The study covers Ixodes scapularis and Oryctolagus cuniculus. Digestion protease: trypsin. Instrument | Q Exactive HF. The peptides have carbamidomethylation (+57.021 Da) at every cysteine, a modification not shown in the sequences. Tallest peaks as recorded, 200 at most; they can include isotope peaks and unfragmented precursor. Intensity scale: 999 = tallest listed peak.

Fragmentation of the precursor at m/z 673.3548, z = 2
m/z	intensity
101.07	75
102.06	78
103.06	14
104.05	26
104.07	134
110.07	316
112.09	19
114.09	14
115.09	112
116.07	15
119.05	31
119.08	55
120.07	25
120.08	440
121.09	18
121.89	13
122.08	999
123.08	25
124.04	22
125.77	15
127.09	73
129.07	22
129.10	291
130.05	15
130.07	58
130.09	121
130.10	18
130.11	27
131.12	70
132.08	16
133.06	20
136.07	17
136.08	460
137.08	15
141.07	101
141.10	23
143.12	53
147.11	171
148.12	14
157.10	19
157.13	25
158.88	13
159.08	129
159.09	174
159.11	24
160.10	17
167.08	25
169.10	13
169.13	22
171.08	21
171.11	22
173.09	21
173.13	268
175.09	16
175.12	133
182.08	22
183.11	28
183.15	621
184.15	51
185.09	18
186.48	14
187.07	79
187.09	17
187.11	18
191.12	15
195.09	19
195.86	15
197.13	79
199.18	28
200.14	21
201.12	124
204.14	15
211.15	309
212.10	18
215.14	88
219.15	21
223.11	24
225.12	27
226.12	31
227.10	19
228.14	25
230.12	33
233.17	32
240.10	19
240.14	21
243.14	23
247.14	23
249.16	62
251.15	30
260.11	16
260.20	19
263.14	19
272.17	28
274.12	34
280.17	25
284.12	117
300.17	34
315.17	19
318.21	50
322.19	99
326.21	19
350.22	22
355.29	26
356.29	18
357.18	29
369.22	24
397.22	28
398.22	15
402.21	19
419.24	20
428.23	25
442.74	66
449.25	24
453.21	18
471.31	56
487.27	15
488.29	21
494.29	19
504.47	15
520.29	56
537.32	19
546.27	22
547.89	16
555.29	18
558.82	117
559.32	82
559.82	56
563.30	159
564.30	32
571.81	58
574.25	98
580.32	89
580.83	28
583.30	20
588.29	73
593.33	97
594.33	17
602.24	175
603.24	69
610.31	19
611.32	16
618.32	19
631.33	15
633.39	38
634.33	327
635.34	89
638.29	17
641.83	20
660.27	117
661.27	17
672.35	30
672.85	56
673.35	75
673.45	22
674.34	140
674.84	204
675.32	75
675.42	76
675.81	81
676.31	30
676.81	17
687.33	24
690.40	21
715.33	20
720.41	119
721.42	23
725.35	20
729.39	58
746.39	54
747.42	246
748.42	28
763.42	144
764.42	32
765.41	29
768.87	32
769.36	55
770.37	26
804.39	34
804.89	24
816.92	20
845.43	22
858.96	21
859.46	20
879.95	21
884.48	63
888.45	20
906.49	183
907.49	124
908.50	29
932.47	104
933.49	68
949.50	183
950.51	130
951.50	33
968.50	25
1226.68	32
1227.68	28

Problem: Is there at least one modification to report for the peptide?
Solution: Yes. What should be reported: carbamylation on K10.

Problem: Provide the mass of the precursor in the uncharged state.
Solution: A neutral mass of 1344.695 Da follows from (m/z − 1.00728) × 2.

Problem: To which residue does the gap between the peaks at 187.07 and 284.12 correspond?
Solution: The spacing of 97.05 matches proline (P), whose residue mass is 97.05.

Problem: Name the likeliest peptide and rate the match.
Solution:
- GEPLWSINMK[+43.0058]K, probability 0.90

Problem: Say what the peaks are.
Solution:
* 102.06 = imm(E)
* 104.05 = imm(M)
* 129.10 = y1-H2O
* 130.09 = y1-NH3
* 147.11 = y1
* 148.12 = y1+i
* 159.08 = a2
* 159.09 = imm(W)
* 160.10 = imm(W)+i
* 187.07 = b2
* 284.12 = b3
* 318.21 = y2
* 449.25 = y3
* 546.27 = y4-NH3
* 555.29 = a5
* 563.30 = y4
* 564.30 = y4+i
* 571.81 = y9-NH3^2
* 580.32 = y9^2
* 580.83 = y9^2+i
* 583.30 = b5
* 673.35 = precursor^2
* 746.39 = y6-NH3
* 763.42 = y6
* 764.42 = y6+i
* 932.47 = y7-NH3
* 949.50 = y7
* 950.51 = y7+i

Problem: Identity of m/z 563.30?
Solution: m/z: 563.30 | Ion: y4 | Description: the last 4 residues (NMKK), charge 1+

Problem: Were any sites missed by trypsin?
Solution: No.

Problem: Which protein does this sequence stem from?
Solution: Putative vitellogenin-1 (A0A4D5RGV6, Ixodes scapularis), residues 123 to 133.

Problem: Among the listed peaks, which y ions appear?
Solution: y1, y2, y3, y4, y6, y7 and y9.